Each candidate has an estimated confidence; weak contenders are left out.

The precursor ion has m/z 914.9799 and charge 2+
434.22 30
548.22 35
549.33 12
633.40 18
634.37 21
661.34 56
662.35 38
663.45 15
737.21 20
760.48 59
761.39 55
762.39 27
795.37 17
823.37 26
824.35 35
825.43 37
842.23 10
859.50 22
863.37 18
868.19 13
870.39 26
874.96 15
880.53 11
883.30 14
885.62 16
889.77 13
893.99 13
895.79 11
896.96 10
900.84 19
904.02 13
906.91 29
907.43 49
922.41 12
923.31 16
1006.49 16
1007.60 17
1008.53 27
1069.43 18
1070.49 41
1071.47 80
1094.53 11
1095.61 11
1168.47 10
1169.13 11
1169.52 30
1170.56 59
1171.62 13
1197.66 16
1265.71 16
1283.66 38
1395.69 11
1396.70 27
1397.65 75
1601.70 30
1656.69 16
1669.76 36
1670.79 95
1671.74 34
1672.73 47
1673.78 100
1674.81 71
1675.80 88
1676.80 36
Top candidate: [+304.2071]-ENIVFVSGIGC[+57.0215]SSR, 90%
PTMs: a TMTpro tag on the N-terminus and carbamidomethylation on C11 | Calculated mass: 1827.9474 Da | Intensity explained: 18% | Precursor neutral mass: 1827.945 Da
Annotation:
mz,ion
760.48,b4
661.34,b3
907.43,b5
548.22,b2
434.22,b1
823.37,y8
1069.43,y10
633.40,a3
1006.49,b6
549.33,b2 13C
922.41,y9
1395.69,y13
1168.47,y11

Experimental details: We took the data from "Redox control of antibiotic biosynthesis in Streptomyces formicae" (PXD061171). The sample was sourced from Streptomyces formicae. Experimental condition: material: whole-cell biomass; medium: SFM agar; time: 5 days growth. Enzyme used for proteolysis: trypsin. Instrument: Orbitrap Eclipse (fragmentation by CID). Fragment m/z values are accurate only to about 0.5.